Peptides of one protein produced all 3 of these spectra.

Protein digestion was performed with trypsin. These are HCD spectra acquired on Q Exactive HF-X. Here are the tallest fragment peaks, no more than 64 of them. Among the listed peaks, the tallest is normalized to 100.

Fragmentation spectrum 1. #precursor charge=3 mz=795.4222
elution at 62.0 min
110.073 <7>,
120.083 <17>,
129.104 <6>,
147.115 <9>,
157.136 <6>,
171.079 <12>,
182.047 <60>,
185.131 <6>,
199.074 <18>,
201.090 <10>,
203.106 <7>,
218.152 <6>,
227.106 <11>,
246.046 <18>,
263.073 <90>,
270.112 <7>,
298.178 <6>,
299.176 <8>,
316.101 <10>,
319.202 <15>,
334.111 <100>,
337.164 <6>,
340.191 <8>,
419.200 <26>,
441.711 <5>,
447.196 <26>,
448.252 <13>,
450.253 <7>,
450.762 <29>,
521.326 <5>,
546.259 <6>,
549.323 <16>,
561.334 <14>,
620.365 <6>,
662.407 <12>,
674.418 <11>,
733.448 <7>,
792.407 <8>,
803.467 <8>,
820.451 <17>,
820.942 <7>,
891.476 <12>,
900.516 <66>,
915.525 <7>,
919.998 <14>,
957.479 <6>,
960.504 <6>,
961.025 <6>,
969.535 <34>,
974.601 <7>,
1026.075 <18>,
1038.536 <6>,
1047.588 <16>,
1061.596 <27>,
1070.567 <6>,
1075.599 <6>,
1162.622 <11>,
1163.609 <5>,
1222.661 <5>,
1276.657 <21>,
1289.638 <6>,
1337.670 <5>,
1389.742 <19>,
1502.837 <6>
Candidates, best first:
1) DM[Oxidation]AIVAQHLLNDFPEIIETAK, probability 99%
Ions assigned:
m/z 110.073: immonium H
m/z 120.083: immonium F
m/z 129.104: y1-H2O
m/z 147.115: y1
m/z 157.136: internal-AI-CO
m/z 185.131: internal-AI
m/z 199.074: b2-CH4SO
m/z 218.152: y2
m/z 227.106: internal-PE
m/z 263.073: b2
m/z 270.112: b3-CH4SO
m/z 299.176: internal-VAQ
m/z 316.101: b3-H2O
m/z 319.202: y3
m/z 334.111: b3
m/z 337.164: internal-AQH
m/z 340.191: internal-PEI
m/z 419.200: a4
m/z 447.196: b4
m/z 450.253: internal-AQHL
m/z 450.762: y8 2+
m/z 561.334: y5
m/z 674.418: y6
m/z 803.467: y7
m/z 820.451: y14 2+
m/z 900.516: y8
m/z 919.998: y16 2+
m/z 960.504: b17-NH3 2+
m/z 961.025: y17-NH3 2+
m/z 969.535: y17 2+
m/z 1026.075: y18 2+
m/z 1047.588: y9
m/z 1061.596: y19 2+
m/z 1162.622: y10
m/z 1276.657: y11
m/z 1337.670: b12
m/z 1389.742: y12
m/z 1502.837: y13

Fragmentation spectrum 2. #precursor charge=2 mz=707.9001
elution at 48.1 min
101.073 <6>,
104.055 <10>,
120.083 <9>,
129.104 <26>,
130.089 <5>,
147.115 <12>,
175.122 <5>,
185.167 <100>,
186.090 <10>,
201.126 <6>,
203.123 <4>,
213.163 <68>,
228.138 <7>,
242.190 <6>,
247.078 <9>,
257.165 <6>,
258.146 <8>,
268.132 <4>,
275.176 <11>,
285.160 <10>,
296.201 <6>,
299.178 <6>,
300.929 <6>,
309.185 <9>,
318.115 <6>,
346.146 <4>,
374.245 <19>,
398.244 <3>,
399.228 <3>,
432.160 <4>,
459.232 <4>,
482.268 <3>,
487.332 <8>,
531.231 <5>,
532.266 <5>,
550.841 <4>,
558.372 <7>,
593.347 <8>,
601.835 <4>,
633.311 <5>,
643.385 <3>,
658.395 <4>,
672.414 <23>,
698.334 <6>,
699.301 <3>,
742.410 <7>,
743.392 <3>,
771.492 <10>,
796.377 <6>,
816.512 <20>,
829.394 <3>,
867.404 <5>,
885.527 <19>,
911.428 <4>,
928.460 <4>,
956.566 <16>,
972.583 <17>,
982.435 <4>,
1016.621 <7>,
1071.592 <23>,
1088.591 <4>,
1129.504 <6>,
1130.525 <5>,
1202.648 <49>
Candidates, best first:
1) LVMDANVNAIVQK, probability 99%
Ions assigned:
m/z 101.073: immonium Q
m/z 104.055: immonium M
m/z 129.104: y1-H2O
m/z 130.089: y1-NH3
m/z 147.115: y1
m/z 185.167: a2
m/z 186.090: internal-AN
m/z 213.163: b2
m/z 228.138: internal-VQ
m/z 247.078: internal-MD
m/z 257.165: y2-H2O
m/z 258.146: y2-NH3
m/z 275.176: y2
m/z 285.160: internal-ANV
m/z 318.115: internal-MDA
m/z 346.146: internal-VMD
m/z 374.245: y3
m/z 398.244: internal-VNAI
m/z 432.160: internal-MDAN
m/z 459.232: b4
m/z 487.332: y4
m/z 558.372: y5
m/z 672.414: y6
m/z 743.392: b7
m/z 885.527: y8
m/z 928.460: b9
m/z 956.566: y9
m/z 1071.592: y10
m/z 1202.648: y11

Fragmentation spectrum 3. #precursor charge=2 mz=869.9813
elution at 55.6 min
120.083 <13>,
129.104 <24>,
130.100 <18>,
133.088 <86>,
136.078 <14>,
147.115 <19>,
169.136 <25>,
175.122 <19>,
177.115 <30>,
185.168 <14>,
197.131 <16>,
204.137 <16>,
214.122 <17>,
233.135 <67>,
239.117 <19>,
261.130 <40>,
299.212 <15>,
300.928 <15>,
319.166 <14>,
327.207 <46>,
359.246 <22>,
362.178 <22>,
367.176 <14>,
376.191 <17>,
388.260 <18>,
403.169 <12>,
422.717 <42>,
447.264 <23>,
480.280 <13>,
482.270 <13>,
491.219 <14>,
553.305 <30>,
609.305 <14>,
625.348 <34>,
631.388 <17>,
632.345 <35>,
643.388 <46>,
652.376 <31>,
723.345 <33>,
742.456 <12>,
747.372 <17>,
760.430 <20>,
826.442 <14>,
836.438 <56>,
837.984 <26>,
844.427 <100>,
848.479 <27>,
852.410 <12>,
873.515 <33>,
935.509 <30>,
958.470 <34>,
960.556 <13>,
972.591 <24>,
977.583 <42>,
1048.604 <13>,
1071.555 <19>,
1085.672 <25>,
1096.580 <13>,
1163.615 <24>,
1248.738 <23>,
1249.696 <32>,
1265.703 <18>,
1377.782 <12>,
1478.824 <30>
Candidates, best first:
1) M[Oxidation]ITEYLVLEAIKDGK, probability 99%
Ions assigned:
m/z 129.104: y1-H2O
m/z 136.078: immonium Y
m/z 147.115: y1
m/z 197.131: b2-CH4SO
m/z 204.137: y2
m/z 233.135: a2
m/z 261.130: b2
m/z 319.166: y3
m/z 362.178: b3
m/z 447.264: y4
m/z 491.219: b4
m/z 631.388: y6
m/z 760.430: y7
m/z 837.984: parent-CH4SO 2+
m/z 873.515: y8
m/z 972.591: y9
m/z 1085.672: y10
m/z 1248.738: y11
m/z 1377.782: y12
m/z 1478.824: y13

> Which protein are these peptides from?
serine-type D-Ala-D-Ala carboxypeptidase (CKN69_02330, A0A2R8A463, Carnobacterium divergens).

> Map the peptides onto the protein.
MITEYLVLEAIKDGK (72-86), DMAIVAQHLLNDFPEIIETAK (202-222), LVMDANVNAIVQK (343-355).

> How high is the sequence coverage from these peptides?
11%, that is 49 of 441 residues.